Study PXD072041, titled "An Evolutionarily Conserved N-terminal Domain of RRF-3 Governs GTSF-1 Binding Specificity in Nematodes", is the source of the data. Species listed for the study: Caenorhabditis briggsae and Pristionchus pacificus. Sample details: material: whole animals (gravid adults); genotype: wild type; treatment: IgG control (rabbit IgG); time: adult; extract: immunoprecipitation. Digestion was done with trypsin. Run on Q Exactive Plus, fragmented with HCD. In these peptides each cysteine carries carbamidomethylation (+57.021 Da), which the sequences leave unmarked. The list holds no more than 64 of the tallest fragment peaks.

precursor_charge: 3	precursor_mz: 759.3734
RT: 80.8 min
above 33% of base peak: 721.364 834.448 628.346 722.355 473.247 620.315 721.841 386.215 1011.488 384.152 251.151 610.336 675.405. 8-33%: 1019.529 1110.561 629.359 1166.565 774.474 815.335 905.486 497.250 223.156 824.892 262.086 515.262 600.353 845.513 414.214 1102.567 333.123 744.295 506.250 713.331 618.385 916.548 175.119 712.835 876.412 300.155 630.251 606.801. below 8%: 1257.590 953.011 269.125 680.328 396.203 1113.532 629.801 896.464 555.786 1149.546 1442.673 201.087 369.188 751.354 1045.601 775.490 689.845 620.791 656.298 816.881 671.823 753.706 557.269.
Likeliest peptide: HLYTLPGNDVM(+15.99)NALTFSPNR
Reliability: 99%
Modified residues: oxidation on M11
Elemental formula: C100H154N28O31S
Calculated mass: 2275.1056 Da
Error: -3.2 ppm
Protein match: Small ribosomal subunit protein RACK1 (WBGene00096829, A0A8R1Y7N3)
Position in protein: 232-251
Protein's organism: Pristionchus pacificus
Neutral mass: 2275.098 Da
Order not shown by the fragments: H1-L2, P6-N8, P18-N19
Ions assigned: 175.119 = y1, 223.156 = a2, 251.151 = b2, 262.086 = int(M(+15.99)N), 269.125 = int(PGN), 333.123 = int(M(+15.99)NA), 369.188 = y3-NH3, 384.152 = int(PGND), 386.215 = y3, 396.203 = b3-H2O, 414.214 = b3, 473.247 = y4, 497.250 = b4-H2O, 506.250 = b9++, 515.262 = b4, 555.786 = b10++, 600.353 = a5, 610.336 = b5-H2O, 620.315 = y5, 620.791 = b11-NH3++, 628.346 = b5, 712.835 = b13-H2O++, 713.331 = b13-NH3++, 721.364 = y6, 721.841 = b13++, 753.706 = p-NH3+++, 824.892 = y15++, 834.448 = y7, 896.464 = b8, 905.486 = y8, 1011.488 = b9, 1019.529 = y9, 1102.567 = y10-CH4SO, 1110.561 = b10, 1149.546 = y10-NH3, 1166.565 = y10, 1257.590 = b11, 1442.673 = b13